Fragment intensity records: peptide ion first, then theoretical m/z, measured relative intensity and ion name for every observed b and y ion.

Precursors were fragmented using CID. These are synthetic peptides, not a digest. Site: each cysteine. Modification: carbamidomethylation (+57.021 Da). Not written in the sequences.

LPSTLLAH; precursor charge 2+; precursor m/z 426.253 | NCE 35
m/z: 156.077, int: 7, ion: y1
m/z: 227.114, int: 5, ion: y2
m/z: 340.198, int: 13, ion: y3
m/z: 369.711, int: 2, ion: y7 2+
m/z: 399.224, int: 61, ion: b4
m/z: 453.282, int: 100, ion: y4
m/z: 512.308, int: 10, ion: b5
m/z: 625.392, int: 4, ion: b6
m/z: 696.429, int: 3, ion: b7

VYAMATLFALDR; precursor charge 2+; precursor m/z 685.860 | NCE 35
m/z: 263.139, int: 19, ion: b2
m/z: 290.146, int: 15, ion: y2
m/z: 334.176, int: 28, ion: b3
m/z: 403.230, int: 25, ion: y3
m/z: 465.217, int: 10, ion: b4
m/z: 474.267, int: 51, ion: y4
m/z: 536.254, int: 21, ion: b5
m/z: 554.795, int: 6, ion: y10 2+
m/z: 621.336, int: 100, ion: y5
m/z: 636.326, int: 8, ion: y11 2+
m/z: 637.301, int: 11, ion: b6
m/z: 734.420, int: 39, ion: y6
m/z: 750.385, int: 31, ion: b7
m/z: 835.467, int: 68, ion: y7
m/z: 897.454, int: 20, ion: b8
m/z: 906.504, int: 63, ion: y8
m/z: 968.491, int: 14, ion: b9
m/z: 1037.545, int: 34, ion: y9
m/z: 1081.575, int: 16, ion: b10
m/z: 1108.582, int: 60, ion: y10
m/z: 1196.602, int: 5, ion: b11
m/z: 1271.645, int: 1, ion: y11

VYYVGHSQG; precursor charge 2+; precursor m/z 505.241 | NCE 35
m/z: 263.139, int: 36, ion: b2
m/z: 291.130, int: 1, ion: y3
m/z: 374.175, int: 7, ion: y7 2+
m/z: 426.202, int: 20, ion: b3
m/z: 428.189, int: 6, ion: y4
m/z: 455.706, int: 6, ion: y8 2+
m/z: 467.725, int: 31, ion: b8 2+
m/z: 485.210, int: 27, ion: y5
m/z: 525.271, int: 8, ion: b4
m/z: 582.292, int: 1, ion: b5
m/z: 584.279, int: 26, ion: y6
m/z: 719.351, int: 3, ion: b6
m/z: 747.342, int: 100, ion: y7
m/z: 806.383, int: 2, ion: b7
m/z: 910.405, int: 4, ion: y8

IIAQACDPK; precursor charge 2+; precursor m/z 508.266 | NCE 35
m/z: 227.175, int: 24, ion: b2
m/z: 244.166, int: 26, ion: y2
m/z: 298.213, int: 5, ion: b3
m/z: 359.193, int: 4, ion: y3
m/z: 395.182, int: 6, ion: y7 2+
m/z: 426.271, int: 5, ion: b4
m/z: 451.724, int: 3, ion: y8 2+
m/z: 497.308, int: 9, ion: b5
m/z: 519.223, int: 9, ion: y4
m/z: 590.260, int: 12, ion: y5
m/z: 657.339, int: 3, ion: b6
m/z: 718.319, int: 12, ion: y6
m/z: 772.366, int: 36, ion: b7
m/z: 789.356, int: 100, ion: y7
m/z: 869.419, int: 1, ion: b8
m/z: 902.440, int: 2, ion: y8